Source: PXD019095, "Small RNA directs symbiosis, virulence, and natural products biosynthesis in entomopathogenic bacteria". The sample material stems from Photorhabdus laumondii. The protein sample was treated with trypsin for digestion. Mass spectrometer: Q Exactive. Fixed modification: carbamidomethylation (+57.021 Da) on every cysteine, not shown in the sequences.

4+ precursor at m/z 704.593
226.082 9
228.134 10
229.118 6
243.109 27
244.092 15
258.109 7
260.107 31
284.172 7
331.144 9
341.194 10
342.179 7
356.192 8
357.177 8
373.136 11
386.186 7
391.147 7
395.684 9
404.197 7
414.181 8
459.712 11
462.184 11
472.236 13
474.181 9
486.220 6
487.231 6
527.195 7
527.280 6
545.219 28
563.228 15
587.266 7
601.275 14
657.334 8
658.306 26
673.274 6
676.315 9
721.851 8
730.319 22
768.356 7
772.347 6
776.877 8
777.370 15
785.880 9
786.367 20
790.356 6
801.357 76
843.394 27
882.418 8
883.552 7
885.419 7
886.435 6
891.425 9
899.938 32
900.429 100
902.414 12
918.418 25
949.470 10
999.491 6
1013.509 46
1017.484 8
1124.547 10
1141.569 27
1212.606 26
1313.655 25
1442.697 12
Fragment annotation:
284.17,y2
341.19,y3
472.24,y4
601.28,y5
730.32,y6
801.36,y7
900.43,y8
1013.51,y9
1141.57,y10
1212.61,y11
1313.66,y12
657.33,y12++
1442.70,y13
721.85,y13++
785.88,y14++
843.39,y15++
899.94,y16++
949.47,y17++
260.11,b3
391.15,b4
462.18,b5
563.23,b6
676.32,b7
790.36,b8
918.42,b9
1017.48,b10
882.42,y8-H2O
1124.55,y10-NH3
776.88,y14-H2O++
777.37,y14-NH3++
891.43,y16-NH3++
373.14,b4-H2O
545.22,b6-H2O
658.31,b7-H2O
772.35,b8-H2O
228.13,internal IN
229.12,internal ID
243.11,internal NQ
244.09,internal DQ
258.11,internal QE
331.14,internal GAMA
342.18,internal NQV
356.19,internal INQ
357.18,internal IDQ
474.18,internal DQET
486.22,internal IDQE
Shortlist:
1. MGAMATINQVIDQETAQLVAEEMGHK	0.99
PTMs: none
Formula: C117H195N33O41S3
Intensity explained: 85%
Bond coverage: 22 of 25
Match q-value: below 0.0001
Species: Photorhabdus laumondii
Residues whose order the peaks leave open: M1-A3, H25-K26